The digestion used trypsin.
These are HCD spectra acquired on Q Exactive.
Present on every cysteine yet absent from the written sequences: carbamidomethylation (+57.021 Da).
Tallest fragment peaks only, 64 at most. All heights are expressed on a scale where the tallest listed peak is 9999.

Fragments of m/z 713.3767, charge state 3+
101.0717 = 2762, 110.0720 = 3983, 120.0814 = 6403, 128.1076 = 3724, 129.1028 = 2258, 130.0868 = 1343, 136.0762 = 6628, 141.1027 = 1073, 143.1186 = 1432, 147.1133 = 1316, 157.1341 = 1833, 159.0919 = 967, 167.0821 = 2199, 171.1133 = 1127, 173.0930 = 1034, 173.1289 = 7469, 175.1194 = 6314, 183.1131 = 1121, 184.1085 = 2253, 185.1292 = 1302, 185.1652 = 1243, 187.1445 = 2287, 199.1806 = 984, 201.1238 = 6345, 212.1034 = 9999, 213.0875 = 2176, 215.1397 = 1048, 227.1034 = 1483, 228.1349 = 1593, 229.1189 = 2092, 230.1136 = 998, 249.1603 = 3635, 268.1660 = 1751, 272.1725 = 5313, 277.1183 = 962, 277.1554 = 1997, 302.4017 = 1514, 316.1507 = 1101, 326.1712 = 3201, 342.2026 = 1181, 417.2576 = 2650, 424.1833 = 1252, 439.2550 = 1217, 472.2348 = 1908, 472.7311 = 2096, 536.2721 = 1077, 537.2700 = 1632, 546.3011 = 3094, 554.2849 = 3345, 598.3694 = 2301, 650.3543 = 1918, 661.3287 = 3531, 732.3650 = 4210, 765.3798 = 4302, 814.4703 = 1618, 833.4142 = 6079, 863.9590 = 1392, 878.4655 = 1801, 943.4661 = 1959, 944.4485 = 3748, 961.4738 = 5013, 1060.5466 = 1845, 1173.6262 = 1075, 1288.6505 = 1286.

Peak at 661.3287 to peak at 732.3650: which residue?
Here the gap is 71.0363, a match for alanine (A) with its residue mass of 71.0371.

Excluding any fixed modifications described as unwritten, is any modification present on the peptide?
Yes. To be listed: a diglycine remnant of ubiquitin on K17.

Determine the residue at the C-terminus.
R, arginine.

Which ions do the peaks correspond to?
175.1194 y1
417.2576 y2
546.3011 y3
661.3287 y4
732.3650 y5
833.4142 y6
961.4738 y7
1060.5466 y8
1173.6262 y9
1288.6505 y10
863.9590 y14 2+
201.1238 b2
943.4661 y7-H2O
944.4485 y7-NH3
472.2348 y7-H2O 2+
472.7311 y7-NH3 2+
183.1131 b2-H2O
173.1289 a2
326.1712 internal PDL
342.2026 internal DLL
424.1833 internal PNPD
439.2550 internal PDLL
537.2700 internal PNPDL
554.2849 internal PDLLD
650.3543 internal PNPDLL
101.0717 imm Q

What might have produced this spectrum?
#1 VTPNPDLLDLVQTADEK(gg)R [99%]